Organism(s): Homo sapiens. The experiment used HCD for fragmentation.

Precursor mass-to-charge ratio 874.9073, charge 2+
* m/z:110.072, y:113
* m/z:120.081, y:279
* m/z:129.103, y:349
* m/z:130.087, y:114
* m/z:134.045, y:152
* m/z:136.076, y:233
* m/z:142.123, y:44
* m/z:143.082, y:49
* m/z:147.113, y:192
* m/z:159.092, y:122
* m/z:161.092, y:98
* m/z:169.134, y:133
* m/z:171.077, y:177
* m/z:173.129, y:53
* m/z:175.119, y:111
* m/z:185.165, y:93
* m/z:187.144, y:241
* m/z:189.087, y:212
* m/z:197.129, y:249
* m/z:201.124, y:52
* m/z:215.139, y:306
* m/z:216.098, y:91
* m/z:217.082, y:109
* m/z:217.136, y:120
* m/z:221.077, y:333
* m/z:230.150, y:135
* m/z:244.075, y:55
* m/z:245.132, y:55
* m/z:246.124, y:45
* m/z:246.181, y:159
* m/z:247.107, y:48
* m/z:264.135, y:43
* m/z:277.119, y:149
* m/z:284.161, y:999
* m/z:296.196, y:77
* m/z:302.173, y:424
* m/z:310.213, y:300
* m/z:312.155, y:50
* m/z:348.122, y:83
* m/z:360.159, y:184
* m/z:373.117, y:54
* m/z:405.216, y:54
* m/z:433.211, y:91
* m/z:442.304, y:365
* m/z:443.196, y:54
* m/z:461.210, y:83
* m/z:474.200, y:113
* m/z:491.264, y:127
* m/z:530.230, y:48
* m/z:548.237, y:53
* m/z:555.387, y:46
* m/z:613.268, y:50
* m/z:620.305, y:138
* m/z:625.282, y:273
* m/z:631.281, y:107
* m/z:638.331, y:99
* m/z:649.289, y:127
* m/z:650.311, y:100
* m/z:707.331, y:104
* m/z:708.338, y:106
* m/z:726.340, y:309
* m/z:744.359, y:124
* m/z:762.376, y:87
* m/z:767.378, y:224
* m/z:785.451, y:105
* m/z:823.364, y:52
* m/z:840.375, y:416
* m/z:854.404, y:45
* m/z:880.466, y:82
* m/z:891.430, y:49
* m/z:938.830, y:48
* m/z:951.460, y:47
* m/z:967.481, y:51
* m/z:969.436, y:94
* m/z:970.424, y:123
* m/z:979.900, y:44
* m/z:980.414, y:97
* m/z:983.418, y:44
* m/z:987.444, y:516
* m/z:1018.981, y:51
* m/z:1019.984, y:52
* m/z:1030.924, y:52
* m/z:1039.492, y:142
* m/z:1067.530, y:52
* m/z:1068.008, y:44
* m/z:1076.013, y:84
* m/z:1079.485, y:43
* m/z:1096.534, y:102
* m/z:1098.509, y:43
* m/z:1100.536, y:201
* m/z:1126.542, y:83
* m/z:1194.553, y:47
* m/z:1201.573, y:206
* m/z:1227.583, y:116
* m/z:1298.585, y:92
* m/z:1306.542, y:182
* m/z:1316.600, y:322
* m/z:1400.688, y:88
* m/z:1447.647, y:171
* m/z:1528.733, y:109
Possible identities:
  STLMDTLFNTKFESD (0.99)
Theoretical neutral mass: 1747.7975 Da
Bond coverage: 11 of 14
Neutral mass: 1747.800 Da
Assignments:
* 120.081 = imm F
* 134.045 = y1
* 161.092 = a2
* 171.077 = b2-H2O
* 187.144 = internal TL-CO
* 189.087 = b2
* 197.129 = internal TL-H2O
* 215.139 = internal TL
* 216.098 = internal NT
* 217.082 = internal DT
* 217.136 = internal LM-CO
* 221.077 = y2
* 230.150 = internal TK
* 245.132 = internal LM
* 277.119 = internal FE
* 284.161 = b3-H2O
* 302.173 = b3
* 348.122 = internal MDT
* 360.159 = internal LMD
* 405.216 = a4
* 433.211 = b4
* 461.210 = internal TLMD
* 491.264 = internal FNTK
* 530.230 = b5-H2O
* 548.237 = b5
* 625.282 = y5
* 631.281 = b6-H2O
* 649.289 = b6
* 726.340 = y6
* 744.359 = b7-H2O
* 762.376 = b7
* 840.375 = y7
* 891.430 = b8-H2O
* 969.436 = y8-H2O
* 970.424 = y8-NH3
* 987.444 = y8
* 1100.536 = y9
* 1201.573 = y10
* 1298.585 = y11-H2O
* 1316.600 = y11
* 1447.647 = y12
* 1528.733 = b13